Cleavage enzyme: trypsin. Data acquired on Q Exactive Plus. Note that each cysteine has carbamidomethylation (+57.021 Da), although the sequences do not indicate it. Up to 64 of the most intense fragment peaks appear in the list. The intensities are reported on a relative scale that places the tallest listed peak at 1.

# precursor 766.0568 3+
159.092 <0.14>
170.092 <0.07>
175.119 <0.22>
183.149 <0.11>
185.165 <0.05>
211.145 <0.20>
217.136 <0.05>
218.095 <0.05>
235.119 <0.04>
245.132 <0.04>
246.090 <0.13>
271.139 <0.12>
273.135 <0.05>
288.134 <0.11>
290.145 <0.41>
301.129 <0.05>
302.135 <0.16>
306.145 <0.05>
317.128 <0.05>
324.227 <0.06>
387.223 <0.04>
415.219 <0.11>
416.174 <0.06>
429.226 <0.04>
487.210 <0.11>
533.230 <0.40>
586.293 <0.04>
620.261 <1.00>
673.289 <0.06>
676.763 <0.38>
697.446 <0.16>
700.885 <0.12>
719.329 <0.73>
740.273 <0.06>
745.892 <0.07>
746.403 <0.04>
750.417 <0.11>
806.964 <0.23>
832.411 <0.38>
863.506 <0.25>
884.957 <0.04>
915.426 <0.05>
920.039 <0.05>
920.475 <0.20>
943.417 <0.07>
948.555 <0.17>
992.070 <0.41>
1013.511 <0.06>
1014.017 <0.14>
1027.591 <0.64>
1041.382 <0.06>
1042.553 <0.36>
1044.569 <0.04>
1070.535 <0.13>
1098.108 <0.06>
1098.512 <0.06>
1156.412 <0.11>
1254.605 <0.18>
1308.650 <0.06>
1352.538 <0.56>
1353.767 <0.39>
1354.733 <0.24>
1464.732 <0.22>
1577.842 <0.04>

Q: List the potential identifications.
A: GVNWAMFHPTLPLIVSGADDR, very strong, 99%

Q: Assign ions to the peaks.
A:
175.119 y1
290.145 y2
533.230 y5
620.261 y6
719.329 y7
832.411 y8
1042.553 y10
745.892 y14^2+
884.957 y16^2+
920.475 y17^2+
1013.511 y18^2+
1070.535 y19^2+
271.139 b3
943.417 b8
1254.605 b11
1464.732 b13
1577.842 b14
915.426 a8
183.149 LP-28 internal
211.145 LP internal
235.119 HP internal
273.135 NW-28 internal
301.129 NW internal
324.227 LPL internal
416.174 MFH internal
487.210 AMFH internal
159.092 imm W
1014.017 y18^2+ iso1

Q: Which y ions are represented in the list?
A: y1, y2, y5, y6, y7, y8, y10, y14, y16, y17, y18 and y19.